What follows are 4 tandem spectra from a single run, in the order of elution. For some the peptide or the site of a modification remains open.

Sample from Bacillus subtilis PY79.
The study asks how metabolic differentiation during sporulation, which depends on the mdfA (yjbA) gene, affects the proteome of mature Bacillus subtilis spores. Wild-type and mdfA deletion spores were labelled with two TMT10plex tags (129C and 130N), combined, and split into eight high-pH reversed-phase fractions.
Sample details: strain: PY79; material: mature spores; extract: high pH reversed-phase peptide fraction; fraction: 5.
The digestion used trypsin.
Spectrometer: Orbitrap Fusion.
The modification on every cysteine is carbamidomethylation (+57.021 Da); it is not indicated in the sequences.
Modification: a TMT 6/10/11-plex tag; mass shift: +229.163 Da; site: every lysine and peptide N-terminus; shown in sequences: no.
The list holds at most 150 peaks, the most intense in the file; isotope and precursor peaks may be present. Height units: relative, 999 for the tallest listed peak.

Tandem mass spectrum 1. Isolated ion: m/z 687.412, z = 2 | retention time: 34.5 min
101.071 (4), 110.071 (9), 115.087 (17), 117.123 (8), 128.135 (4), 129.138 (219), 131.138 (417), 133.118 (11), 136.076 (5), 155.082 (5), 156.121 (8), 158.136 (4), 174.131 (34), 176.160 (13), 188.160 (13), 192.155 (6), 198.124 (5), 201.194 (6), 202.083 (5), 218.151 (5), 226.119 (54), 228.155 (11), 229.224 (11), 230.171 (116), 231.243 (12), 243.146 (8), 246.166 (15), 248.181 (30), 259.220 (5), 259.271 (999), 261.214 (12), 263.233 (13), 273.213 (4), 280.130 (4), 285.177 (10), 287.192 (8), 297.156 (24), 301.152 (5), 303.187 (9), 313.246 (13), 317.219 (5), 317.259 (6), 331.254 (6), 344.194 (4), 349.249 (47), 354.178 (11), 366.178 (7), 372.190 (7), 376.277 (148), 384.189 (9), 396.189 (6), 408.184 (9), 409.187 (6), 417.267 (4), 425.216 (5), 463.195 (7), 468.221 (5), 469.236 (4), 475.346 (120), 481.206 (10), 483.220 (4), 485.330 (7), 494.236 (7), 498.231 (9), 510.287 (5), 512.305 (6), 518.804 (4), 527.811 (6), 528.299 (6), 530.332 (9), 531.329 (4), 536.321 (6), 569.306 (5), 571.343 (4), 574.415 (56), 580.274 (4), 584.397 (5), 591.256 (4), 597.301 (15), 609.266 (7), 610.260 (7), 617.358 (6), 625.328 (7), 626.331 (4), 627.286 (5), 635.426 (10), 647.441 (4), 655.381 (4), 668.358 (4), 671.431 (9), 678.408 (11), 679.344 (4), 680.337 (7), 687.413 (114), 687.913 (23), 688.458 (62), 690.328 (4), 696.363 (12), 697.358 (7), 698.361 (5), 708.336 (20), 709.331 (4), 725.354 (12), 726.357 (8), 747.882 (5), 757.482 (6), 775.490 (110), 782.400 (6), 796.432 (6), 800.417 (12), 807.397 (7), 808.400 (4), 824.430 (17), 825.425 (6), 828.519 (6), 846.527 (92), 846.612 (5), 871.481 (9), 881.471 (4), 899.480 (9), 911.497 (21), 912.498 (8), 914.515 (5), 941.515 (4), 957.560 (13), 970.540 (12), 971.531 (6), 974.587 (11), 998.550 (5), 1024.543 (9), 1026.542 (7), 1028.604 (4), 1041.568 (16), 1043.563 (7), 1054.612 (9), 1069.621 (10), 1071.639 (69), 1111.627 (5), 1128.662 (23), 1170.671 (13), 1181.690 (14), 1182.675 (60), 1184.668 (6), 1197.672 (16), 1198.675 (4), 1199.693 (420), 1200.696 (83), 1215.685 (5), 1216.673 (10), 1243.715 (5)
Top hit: GP[Oxidation]QASNVVK - 0.60 or another sequence or form - 0.40
Peak labels: [(131.138, "reporter"), (129.138, "reporter"), (376.277, "y1"), (475.346, "y2"), (230.171, "whole tag"), (687.413, "p++"), (775.490, "y5"), (846.527, "y6"), (574.415, "y3"), (687.913, "p++ 13C"), (957.560, "y7-NH3"), (800.417, "b6"), (678.408, "p-H2O++"), (974.587, "y7"), (1069.621, "y8-H2O"), (899.480, "b7"), (871.481, "a7"), (671.431, "y4-NH3"), (287.192, "b1"), (372.190, "internal ASNV"), (528.299, "b3"), (757.482, "y5-H2O"), (782.400, "b6-H2O"), (828.519, "y6-H2O"), (998.550, "b8"), (510.287, "b3-H2O"), (301.152, "internal SNV"), (128.135, "reporter"), (101.071, "imm Q"), (881.471, "b7-H2O"), (668.358, "b5-H2O")]

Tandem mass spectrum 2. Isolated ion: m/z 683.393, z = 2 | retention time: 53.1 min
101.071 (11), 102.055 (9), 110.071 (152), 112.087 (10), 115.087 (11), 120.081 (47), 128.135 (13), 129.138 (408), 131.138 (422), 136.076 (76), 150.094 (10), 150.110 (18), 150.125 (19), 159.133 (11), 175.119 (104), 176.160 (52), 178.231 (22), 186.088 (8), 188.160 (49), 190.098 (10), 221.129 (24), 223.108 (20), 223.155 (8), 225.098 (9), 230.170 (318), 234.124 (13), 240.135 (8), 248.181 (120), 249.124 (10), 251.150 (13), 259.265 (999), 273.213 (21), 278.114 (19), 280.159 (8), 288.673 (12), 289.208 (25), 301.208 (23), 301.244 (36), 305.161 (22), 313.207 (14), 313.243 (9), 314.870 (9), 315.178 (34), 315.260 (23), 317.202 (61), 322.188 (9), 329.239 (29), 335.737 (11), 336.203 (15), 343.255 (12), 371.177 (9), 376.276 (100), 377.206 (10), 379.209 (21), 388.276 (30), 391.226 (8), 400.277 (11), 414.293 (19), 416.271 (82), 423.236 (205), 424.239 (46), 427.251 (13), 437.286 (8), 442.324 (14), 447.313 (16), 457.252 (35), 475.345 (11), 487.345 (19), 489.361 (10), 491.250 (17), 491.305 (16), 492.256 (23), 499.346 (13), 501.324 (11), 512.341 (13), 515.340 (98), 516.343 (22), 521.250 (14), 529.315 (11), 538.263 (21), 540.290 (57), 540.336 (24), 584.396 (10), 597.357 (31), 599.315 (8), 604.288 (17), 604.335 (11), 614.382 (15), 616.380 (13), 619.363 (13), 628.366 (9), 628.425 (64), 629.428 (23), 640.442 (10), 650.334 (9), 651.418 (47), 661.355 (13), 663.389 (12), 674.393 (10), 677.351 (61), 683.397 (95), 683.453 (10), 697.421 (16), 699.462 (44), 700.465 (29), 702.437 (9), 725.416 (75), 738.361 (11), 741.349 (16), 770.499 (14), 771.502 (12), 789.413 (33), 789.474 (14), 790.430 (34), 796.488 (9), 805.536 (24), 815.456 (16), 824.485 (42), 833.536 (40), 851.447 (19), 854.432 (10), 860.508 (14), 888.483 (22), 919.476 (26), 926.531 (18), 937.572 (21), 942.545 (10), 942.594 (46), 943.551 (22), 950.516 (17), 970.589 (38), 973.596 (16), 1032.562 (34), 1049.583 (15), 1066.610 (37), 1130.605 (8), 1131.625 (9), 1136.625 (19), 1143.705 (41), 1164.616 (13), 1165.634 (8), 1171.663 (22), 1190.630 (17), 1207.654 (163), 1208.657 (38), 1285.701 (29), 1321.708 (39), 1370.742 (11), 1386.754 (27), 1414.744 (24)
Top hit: SVVLAAGDTFR at M+1 - 0.99
Theoretical neutral mass: 1363.7663 Da
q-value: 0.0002
Species: Bacillus subtilis
Peak labels: [(131.138, "reporter"), (129.138, "reporter"), (230.170, "whole tag"), (423.236, "y3"), (175.119, "y1"), (515.340, "b3"), (416.271, "b2"), (628.425, "b4"), (317.202, "b1"), (120.081, "imm F"), (424.239, "y3 13C"), (699.462, "b5"), (388.276, "a2"), (700.465, "b5 13C"), (289.208, "a1"), (629.428, "b4 13C"), (516.343, "b3 13C"), (305.161, "y2-NH3"), (943.551, "b8 13C"), (538.263, "y4"), (487.345, "a3"), (770.499, "b6"), (128.135, "reporter"), (771.502, "b6 13C"), (942.545, "b8"), (112.087, "imm R-NH3"), (322.188, "y2")]

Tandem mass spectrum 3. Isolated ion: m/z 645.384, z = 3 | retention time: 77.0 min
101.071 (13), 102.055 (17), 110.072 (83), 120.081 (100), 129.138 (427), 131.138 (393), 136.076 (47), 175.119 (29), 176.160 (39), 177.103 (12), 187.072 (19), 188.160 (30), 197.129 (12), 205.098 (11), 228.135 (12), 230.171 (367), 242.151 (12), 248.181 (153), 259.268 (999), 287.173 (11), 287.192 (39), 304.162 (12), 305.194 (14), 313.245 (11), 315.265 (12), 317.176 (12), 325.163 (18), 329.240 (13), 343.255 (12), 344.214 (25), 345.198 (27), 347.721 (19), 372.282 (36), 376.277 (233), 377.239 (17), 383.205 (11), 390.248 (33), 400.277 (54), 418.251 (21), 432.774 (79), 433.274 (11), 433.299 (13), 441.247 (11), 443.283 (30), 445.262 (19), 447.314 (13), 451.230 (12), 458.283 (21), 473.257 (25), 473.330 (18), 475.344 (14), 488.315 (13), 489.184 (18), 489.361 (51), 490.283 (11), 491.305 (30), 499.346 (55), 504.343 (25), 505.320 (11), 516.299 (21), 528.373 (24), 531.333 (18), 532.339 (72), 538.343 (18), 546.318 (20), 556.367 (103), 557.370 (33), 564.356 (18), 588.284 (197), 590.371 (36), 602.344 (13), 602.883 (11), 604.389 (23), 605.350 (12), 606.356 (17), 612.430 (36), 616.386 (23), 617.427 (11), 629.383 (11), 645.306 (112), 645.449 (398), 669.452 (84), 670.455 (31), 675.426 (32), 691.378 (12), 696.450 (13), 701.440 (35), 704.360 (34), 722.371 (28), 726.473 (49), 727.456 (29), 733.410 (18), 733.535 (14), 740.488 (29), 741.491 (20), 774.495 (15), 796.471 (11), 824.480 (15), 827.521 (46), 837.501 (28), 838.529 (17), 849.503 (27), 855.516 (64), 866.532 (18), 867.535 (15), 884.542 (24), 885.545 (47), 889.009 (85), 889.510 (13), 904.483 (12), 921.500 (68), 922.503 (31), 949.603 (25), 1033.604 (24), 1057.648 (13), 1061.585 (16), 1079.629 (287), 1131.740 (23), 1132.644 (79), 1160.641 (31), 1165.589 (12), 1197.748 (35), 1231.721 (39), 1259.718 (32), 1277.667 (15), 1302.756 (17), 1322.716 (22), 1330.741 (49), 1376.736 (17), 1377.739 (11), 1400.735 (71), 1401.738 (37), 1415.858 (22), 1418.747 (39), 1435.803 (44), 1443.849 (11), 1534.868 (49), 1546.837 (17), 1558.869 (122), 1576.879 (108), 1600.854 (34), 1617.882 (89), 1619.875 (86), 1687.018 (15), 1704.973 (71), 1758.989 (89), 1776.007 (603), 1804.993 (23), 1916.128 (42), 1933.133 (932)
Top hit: no peptide assigned

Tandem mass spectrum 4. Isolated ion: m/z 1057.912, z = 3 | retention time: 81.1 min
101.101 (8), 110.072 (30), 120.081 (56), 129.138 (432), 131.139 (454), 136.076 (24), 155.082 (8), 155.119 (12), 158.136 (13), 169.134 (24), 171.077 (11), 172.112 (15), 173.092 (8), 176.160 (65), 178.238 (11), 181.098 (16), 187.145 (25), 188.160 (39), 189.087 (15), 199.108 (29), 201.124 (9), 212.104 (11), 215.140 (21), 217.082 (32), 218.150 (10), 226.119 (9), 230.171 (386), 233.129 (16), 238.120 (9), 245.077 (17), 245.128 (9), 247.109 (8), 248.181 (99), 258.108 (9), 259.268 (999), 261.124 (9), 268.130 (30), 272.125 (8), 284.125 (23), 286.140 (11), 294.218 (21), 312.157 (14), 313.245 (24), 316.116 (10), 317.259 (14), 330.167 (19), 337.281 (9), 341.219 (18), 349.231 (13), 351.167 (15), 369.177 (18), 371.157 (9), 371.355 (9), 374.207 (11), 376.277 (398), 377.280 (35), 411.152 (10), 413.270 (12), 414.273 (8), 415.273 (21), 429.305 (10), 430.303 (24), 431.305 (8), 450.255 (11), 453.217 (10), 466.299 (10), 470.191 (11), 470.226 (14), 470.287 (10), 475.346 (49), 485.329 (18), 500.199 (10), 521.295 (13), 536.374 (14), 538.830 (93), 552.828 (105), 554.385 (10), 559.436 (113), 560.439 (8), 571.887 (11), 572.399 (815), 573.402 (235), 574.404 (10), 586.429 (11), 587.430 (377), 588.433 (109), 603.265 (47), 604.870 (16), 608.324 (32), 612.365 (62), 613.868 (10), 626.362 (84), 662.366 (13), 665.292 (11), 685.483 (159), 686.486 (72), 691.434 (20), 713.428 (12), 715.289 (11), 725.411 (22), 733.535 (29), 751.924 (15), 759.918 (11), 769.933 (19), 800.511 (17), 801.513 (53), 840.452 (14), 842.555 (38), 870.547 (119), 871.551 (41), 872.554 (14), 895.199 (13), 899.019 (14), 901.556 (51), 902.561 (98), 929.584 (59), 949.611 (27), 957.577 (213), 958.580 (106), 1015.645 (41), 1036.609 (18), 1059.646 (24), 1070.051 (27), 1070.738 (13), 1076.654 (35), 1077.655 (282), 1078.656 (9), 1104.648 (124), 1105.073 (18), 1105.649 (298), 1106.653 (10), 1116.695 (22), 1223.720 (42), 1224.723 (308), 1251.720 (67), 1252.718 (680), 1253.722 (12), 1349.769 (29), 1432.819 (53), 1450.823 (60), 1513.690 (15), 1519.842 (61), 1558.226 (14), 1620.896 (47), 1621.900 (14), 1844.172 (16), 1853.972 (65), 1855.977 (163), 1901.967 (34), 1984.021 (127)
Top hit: KPGESFFPTSTTDEATLTDIPVK at M+3 - 0.99
Theoretical neutral mass: 3167.7210 Da
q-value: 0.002
Species: Bacillus subtilis
Peak labels: [(572.399, "y3"), (1252.718, "b7 13C"), (131.139, "reporter"), (129.138, "reporter"), (376.277, "y1"), (230.171, "whole tag"), (587.430, "b1"), (1224.723, "a7 13C"), (1105.649, "b6 13C"), (1077.655, "a6 13C"), (573.402, "y3 13C"), (957.577, "b5"), (685.483, "y4"), (1104.648, "b6"), (870.547, "b4"), (559.436, "a1"), (588.433, "b1 13C"), (958.580, "b5 13C"), (552.828, "b6++"), (902.561, "y6 13C"), (626.362, "b7++"), (686.486, "y4 13C"), (1251.720, "b7"), (1853.972, "b13"), (929.584, "a5"), (120.081, "imm F"), (801.513, "y5 13C"), (901.556, "y6"), (475.346, "y2"), (603.265, "internal PTSTTD"), (1223.720, "a7"), (871.551, "b4 13C"), (842.555, "a4"), (377.280, "y1 13C"), (1076.654, "a6"), (268.130, "internal PTS-H2O"), (284.125, "internal PGE"), (725.411, "b9++"), (294.218, "b1++"), (330.167, "internal LTD"), (800.511, "y5"), (312.157, "internal LTD-H2O"), (872.554, "b4 13C2"), (1253.722, "b7 13C2"), (286.140, "internal PTS"), (665.292, "internal PGESFF"), (759.918, "b10-H2O++"), (316.116, "internal DEA"), (470.287, "b5-H2O++"), (1106.653, "b6 13C2"), (554.385, "y3-H2O"), (574.404, "y3 13C2"), (371.157, "internal PGES"), (1078.656, "a6 13C2"), (560.439, "a1 13C")]